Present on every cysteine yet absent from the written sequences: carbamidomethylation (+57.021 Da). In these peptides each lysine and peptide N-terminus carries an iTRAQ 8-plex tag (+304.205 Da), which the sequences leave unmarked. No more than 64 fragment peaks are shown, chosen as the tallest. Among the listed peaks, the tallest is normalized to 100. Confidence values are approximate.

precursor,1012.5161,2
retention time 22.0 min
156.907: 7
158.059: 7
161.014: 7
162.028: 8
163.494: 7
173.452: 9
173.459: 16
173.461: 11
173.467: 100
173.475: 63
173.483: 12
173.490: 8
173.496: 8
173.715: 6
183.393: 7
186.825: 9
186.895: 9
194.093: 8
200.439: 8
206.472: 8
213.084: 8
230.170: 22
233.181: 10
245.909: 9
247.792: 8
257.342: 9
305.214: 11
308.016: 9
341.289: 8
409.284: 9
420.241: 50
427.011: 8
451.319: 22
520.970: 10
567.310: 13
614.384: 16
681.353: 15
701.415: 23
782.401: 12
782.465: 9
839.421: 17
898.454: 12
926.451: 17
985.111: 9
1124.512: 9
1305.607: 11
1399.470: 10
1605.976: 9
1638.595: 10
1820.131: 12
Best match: DFNTGSFSYSYK
P(correct): 99%
Modifications: only the fixed ones; Chemical formula: C79[13C]14H134N20[15N]2O28; Calculated monoisotopic mass: 2023.0148 Da; Precursor error: +1.4 ppm; Share of listed intensity explained: 31%; Precursor neutral mass: 2023.018 Da; Cleavage: one end was not made by the enzyme
Interpreted peaks:
m/z 420.241: b1
m/z 701.415: y3
m/z 451.319: y1
m/z 839.421: b5
m/z 926.451: b6
m/z 614.384: y2
m/z 681.353: b3
m/z 567.310: b2
m/z 898.454: a6
m/z 782.401: b4
m/z 1305.607: b9-18
m/z 305.214: whole tag

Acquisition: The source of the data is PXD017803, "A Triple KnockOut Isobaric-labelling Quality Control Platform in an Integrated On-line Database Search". Biological source: Saccharomyces cerevisiae. Yeast digests labelled with TMTpro following the SL-TMT protocol; analysed on Orbitrap Fusion/Fusion Lumos by real-time search SPS-MS3 or high-resolution MS2. Digestion of the proteins employed trypsin. Method used for fragmentation: HCD.